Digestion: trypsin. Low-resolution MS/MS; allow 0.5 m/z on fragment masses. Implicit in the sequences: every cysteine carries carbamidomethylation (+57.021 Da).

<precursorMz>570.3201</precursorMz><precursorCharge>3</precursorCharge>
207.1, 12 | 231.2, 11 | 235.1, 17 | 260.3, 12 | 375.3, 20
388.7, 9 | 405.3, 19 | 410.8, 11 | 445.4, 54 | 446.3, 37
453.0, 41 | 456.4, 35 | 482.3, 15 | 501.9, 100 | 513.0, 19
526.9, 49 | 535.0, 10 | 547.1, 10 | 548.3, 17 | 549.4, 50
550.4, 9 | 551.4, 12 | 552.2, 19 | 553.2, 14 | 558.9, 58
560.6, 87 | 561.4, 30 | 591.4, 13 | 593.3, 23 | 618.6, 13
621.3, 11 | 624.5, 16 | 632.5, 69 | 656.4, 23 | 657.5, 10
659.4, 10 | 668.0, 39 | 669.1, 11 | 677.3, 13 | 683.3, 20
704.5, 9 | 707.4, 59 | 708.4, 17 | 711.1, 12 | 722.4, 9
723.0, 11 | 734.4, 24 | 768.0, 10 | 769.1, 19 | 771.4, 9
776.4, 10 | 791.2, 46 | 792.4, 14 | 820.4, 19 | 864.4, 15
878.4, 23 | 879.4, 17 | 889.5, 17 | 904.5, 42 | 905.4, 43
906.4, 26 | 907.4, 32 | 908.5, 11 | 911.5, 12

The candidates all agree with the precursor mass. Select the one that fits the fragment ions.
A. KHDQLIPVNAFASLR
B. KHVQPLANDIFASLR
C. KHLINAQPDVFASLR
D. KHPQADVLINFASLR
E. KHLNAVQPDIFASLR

D fits best.

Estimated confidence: firm
Fragment matches: 375.3 (y3); 388.7 (b7++); 410.8 (y7++); 445.4 (b8++); 501.9 (b9++); 558.9 (b10++); 593.3 (y5); 632.5 (b11++); 668.0 (b12++); 677.3 (b6); 707.4 (y6); 708.4 (y6 iso1); 722.4 (y13++); 768.0 (b14++); 776.4 (b7); 791.2 (y14++); 820.4 (y7); 889.5 (b8)